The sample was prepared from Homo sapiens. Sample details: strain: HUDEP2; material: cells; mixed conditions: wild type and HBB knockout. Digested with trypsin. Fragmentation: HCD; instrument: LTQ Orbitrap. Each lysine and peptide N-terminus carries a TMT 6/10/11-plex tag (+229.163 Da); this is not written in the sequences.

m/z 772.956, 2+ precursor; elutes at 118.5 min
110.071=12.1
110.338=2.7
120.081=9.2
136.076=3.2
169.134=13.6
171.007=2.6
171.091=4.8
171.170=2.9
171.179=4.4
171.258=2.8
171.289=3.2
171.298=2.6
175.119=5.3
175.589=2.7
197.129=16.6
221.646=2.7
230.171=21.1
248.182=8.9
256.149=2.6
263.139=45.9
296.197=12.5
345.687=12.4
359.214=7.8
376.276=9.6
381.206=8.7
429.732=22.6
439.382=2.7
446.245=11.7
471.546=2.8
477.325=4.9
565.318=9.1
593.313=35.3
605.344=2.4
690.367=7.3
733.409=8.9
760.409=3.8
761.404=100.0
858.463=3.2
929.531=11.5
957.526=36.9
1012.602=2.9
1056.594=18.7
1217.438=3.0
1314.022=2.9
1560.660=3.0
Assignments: y(2) +PF = 263.139 | b(1) +E = 359.214 | b(2) +S = 446.245 | b(3) +F = 593.313 | b(4) +P = 690.367 | b(5) +A = 761.404 | b(6) +P = 858.463 | b(7) +V = 957.526 | b(8) +V = 1056.594 | a(3) = 565.318 | a(5) = 733.409 | a(7) = 929.531 | internal PV-CO = 169.134 | internal PV = 197.129 | internal PVV = 296.197 | F immonium = 120.081 | whole tag = 230.171
Leading candidate: ESFPAPVVILPF
Confidence in the match: high
Also possible: none close
Modified residues: only the fixed ones | Calculated mass: 1543.8853 Da | Backbone bonds with an ion: 9 of 11 | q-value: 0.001 | Source protein: Tyrosine-protein kinase receptor UFO (AXL, P30530) | Observed mass: 1543.897 Da | Order not fixed by the main ion series: P11-F12